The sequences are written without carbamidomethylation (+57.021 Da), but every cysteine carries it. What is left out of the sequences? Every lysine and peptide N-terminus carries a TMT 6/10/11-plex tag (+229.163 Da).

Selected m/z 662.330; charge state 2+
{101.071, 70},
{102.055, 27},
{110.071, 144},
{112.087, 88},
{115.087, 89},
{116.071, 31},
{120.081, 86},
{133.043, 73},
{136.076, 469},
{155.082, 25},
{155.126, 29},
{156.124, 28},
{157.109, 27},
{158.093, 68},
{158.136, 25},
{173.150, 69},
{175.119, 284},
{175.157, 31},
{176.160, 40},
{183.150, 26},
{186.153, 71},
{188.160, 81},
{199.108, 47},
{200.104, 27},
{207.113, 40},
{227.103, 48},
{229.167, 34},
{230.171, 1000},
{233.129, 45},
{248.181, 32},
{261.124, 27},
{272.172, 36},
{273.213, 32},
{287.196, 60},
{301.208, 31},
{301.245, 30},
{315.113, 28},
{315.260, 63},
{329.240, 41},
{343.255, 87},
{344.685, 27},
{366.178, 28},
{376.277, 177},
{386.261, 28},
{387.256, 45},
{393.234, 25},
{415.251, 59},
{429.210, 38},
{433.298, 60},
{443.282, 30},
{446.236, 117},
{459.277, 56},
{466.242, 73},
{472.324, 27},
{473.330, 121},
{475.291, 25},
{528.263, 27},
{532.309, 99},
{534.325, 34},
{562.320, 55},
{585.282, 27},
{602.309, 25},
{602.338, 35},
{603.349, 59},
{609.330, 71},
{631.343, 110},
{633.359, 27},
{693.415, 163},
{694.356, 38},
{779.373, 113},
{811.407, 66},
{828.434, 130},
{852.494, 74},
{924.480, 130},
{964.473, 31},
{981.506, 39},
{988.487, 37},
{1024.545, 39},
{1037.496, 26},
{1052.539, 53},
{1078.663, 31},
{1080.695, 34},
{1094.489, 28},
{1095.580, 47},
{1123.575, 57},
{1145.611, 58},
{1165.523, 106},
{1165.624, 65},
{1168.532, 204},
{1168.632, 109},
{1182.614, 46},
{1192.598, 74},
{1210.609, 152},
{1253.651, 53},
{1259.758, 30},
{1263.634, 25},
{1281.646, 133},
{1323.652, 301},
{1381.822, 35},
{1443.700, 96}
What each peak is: [(101.071, "imm Q"), (112.087, "imm R-NH3"), (120.081, "imm F"), (133.043, "imm C(cam)"), (157.109, "y1-H2O"), (158.093, "y1-NH3"), (175.119, "y1"), (230.171, "intact tag"), (387.256, "a2"), (415.251, "b2"), (528.263, "y4-NH3"), (534.325, "a3"), (562.320, "b3"), (585.282, "y5-NH3"), (602.309, "y5"), (779.373, "b5"), (1323.652, "prec")]
Top candidate: GQFCGPCLR [probable, 90%]
Chemical formula: C53[13C]4H91N16[15N]O15S2 | Calculated mass: 1322.6427 Da | Share of listed intensity explained: 31% | Bonds covered: 5 of 8 | Measured neutral mass: 1322.645 Da

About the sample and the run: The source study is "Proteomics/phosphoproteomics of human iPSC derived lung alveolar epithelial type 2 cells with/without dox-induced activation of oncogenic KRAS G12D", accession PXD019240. The sample originates from Homo sapiens. The sample: strain: iPSC line with NKX2-1 GFP and SFTPC tdTomato reporters; material: iPSC-derived alveolar epithelial type 2 cells; genotype: doxycycline-inducible KRAS G12D in AAVS1; extract: whole proteome; tmt mix: doxycycline vs vehicle. Peptides were produced with trypsin as the protease. Instrument | Q Exactive HF-X. The software merged each recognised isotope cluster into one peak at charge 1.